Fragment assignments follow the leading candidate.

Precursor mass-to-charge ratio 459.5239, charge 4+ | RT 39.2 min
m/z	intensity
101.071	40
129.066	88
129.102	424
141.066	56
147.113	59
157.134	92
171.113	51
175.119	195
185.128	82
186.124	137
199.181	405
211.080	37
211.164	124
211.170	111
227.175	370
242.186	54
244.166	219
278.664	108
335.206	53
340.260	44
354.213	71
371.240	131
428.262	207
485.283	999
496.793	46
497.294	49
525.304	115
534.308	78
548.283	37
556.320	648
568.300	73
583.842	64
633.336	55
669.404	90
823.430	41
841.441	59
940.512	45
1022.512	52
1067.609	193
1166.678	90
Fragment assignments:
mz,ion
101.071,immonium Q
129.102,y1-H2O+
147.113,y1+
496.793,y9-H2O++
497.294,y9-H2O++ isotope
525.304,y10-H2O++
534.308,y10++
583.842,y11++
1067.609,y10+
1166.678,y11+
Candidates:
1. TALLVGGGVGVPPLQELSK (tentative, 60%)
Precursor neutral mass: 1834.066 Da

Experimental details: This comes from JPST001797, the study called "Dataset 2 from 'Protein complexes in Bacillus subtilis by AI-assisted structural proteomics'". Sample origin: Bacillus subtilis subsp. subtilis str. 168. Sample details: strain: 168; material: cell debris (insoluble fraction); treatment: in-cell crosslinking with DSSO; fraction: SCX 6, SEC 8. The protein sample was treated with trypsin for digestion. Instrument | Q Exactive HF.